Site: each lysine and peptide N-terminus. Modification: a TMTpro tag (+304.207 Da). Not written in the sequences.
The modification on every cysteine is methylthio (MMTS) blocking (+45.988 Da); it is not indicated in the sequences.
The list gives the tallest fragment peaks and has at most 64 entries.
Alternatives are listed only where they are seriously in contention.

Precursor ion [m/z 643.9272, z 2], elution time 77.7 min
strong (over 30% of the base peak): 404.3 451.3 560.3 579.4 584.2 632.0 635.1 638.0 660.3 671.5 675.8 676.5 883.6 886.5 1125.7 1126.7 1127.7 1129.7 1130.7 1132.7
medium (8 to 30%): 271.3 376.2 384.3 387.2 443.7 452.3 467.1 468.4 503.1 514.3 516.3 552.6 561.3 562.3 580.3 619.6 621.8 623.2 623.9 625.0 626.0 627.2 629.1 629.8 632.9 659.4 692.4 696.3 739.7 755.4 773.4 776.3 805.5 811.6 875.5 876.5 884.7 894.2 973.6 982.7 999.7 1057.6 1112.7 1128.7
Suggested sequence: VQQILLLR
Confidence in the match: confident
Mods: only the fixed ones
Formula: C53[13C]7H108N14[15N]2O14
Explained intensity: 20%
Bond coverage: 6 of 7
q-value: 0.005
From protein: Ankyrin repeat domain-containing protein 26 (ANKRD26, Q9UPS8)
Position in protein: 62-69
Species: Homo sapiens
Measured neutral mass: 1285.840 Da
Order not shown by the fragments: none
Fragment annotation:
| m/z | ion |
|---|---|
| 635.1 | p-H2O++ |
| 883.6 | y7+ |
| 404.3 | b1+ |
| 886.5 | b5+ |
| 660.3 | b3+ |
| 1112.7 | b7+ |
| 773.4 | b4+ |
| 999.7 | b6+ |
| 755.4 | y6+ or b4-H2O+ |
| 376.2 | a1+ |
| 884.7 | y7+ isotope |
| 514.3 | b2-H2O+ or y4+ |

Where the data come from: In terms of species, the sample is from Homo sapiens. Streptavidin pull-down of biotinylated proteins, on-bead LysC/trypsin digestion, TMTpro 16-plex labelling, high-pH reversed-phase fractionation into 5 fractions; nanoLC C18 on Orbitrap Fusion Lumos, SPS-MS3 reporter quantitation. Digestion was done with trypsin. Mass spectrometer Orbitrap Fusion Lumos, fragmentation CID. Fragment tolerance: 0.5 m/z.